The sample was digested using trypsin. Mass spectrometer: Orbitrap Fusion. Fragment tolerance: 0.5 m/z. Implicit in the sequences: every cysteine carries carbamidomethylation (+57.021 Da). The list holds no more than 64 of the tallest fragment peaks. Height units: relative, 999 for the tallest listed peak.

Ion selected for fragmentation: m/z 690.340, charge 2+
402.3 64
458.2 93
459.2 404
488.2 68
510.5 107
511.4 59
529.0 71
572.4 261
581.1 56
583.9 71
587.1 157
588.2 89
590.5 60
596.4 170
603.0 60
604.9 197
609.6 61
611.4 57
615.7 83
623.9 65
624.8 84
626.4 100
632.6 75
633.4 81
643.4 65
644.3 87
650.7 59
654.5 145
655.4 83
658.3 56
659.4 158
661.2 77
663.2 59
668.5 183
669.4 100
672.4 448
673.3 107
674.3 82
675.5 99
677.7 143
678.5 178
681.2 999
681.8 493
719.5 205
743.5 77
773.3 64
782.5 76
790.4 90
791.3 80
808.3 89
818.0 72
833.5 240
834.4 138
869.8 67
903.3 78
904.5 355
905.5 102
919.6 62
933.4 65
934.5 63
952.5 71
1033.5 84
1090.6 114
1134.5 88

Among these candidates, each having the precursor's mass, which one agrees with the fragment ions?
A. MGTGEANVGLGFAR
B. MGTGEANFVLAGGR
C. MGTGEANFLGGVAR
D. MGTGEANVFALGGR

Answer: C
Matched b and y ions stand at 9 for A, 10 for B, 13 for C and 9 for D.

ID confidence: 99%
Ion assignments: 402.3 [y4], 458.2 [b5-H2O], 459.2 [y5], 572.4 [y6], 596.4 [y12^2+], 624.8 [y13^2+], 644.3 [b7-NH3], 661.2 [b7], 681.2 [prec-H2O^2+], 719.5 [y7], 790.4 [b8-H2O], 808.3 [b8], 833.5 [y8], 834.4 [y8 13C], 904.5 [y9], 905.5 [y9 13C], 1033.5 [y10], 1090.6 [y11], 1134.5 [b12]